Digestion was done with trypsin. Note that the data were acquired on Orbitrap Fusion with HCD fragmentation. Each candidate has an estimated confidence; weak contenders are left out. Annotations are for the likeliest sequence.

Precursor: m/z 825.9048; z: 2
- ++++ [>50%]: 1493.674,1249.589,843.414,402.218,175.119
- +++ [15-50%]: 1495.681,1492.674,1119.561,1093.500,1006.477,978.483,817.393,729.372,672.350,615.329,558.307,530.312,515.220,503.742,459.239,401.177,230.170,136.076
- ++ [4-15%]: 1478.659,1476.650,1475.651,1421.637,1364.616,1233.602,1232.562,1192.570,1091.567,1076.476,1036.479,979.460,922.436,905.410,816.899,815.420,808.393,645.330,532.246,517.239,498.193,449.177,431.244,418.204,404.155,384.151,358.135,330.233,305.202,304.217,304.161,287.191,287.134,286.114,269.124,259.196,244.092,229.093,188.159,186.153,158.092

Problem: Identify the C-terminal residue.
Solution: R (arginine).

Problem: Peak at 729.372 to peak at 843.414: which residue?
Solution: The step is 114.042; asparagine (N) has residue mass 114.043 and matches it.

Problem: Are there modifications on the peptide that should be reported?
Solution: Yes, this peptide has a TMT 6/10/11-plex tag on the N-terminus.

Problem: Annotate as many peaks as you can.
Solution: 1249.589 = y12, 843.414 = b8, 402.218 = b2, 175.119 = y1, 230.170 = intact tag, 1006.477 = b9, 558.307 = b4, 1093.500 = y10, 530.312 = a4, 459.239 = b3, 978.483 = a9, 136.076 = Y immonium, 615.329 = b5, 729.372 = b7, 515.220 = y4-NH3, 401.177 = y3-NH3, 672.350 = b6, 817.393 = precursor-NH3^2+, 1119.561 = b10, 287.191 = b1, 815.420 = a8, 532.246 = y4, 808.393 = y6, 1036.479 = y9, 418.204 = y3, 645.330 = y5, 229.093 = internal NN, 816.899 = precursor-H2O^2+, 304.161 = y2, 158.092 = y1-NH3, 1232.562 = y12-NH3, 1233.602 = b11, 1364.616 = y13, 905.410 = y7-NH3, 1091.567 = a10, 1192.570 = y11, 979.460 = y8, 259.196 = a1, 1076.476 = y10-NH3, 287.134 = y2-NH3, 286.114 = internal GGGN, 358.135 = internal NNE, 431.244 = a3, 922.436 = y7, 244.092 = internal NE

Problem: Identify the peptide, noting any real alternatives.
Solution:
* [TMT6plex]-GDGVGGGNYLNNER - 99%

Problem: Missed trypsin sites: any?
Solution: Missed cleavages: none.

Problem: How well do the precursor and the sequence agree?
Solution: Theoretical m/z 825.9053; mass error -0.6 ppm.

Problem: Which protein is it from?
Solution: Splicing factor U2af 38 kDa subunit (U2af38, Q94535), residues 222 to 235.